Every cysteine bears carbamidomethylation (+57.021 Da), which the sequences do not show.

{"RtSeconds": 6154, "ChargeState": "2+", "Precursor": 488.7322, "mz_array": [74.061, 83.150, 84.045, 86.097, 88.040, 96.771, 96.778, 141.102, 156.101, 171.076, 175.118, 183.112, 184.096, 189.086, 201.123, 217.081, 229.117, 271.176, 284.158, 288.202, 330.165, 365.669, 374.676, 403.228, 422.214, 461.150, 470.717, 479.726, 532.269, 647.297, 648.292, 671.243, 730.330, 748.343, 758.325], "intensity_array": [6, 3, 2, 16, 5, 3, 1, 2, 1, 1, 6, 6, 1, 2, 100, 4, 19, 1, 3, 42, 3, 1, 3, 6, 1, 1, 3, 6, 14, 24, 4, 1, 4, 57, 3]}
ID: DLTDEDLR
Match probability: 99%
Mass error: -1.1 ppm
Backbone bonds with an ion: 6 of 7
Neutral mass: 975.450 Da
Marked peaks:
201.12 → a(2)
748.34 → y(6)
288.20 → y(2)
647.30 → y(5)
229.12 → b(2)
86.10 → Imm-L/I
532.27 → y(4)
479.73 → precursor-18^2
175.12 → y(1)
403.23 → y(3)
74.06 → Imm-T
88.04 → a(1)
217.08 → internal TD
730.33 → y(6)-18
374.68 → y(6)^2
330.17 → b(3)
189.09 → internal TD-28
84.05 → Imm-E-18
671.24 → b(6)-18
365.67 → y(6)-18^2
461.15 → internal TDED
422.21 → y(7)-18^2
271.18 → y(2)-17

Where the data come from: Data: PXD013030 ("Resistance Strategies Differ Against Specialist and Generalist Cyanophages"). The sample: organism: Synechococcus; treatment: cyanophage infection. Proteolytic enzyme: trypsin. Instrument: Q Exactive, HCD.